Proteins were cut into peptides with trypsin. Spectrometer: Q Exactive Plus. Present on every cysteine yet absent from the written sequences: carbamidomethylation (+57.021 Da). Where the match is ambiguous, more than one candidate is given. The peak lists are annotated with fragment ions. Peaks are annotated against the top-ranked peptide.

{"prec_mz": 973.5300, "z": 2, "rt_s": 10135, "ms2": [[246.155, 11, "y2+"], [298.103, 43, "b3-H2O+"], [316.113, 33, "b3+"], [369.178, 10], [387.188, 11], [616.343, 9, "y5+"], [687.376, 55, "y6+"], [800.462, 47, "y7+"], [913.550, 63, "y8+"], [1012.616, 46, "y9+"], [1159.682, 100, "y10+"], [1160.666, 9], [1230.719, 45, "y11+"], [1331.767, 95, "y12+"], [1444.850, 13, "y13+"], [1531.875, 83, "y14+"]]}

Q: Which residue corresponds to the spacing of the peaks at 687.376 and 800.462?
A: The gap equals 113.086 and corresponds to leucine or isoleucine (L/I), which has a residue mass of 113.084.

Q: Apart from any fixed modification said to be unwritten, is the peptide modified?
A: None to report.

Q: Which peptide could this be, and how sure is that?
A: EADVSLTAFVLIALQEAR
Probability: 99%

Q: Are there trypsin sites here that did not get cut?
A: No.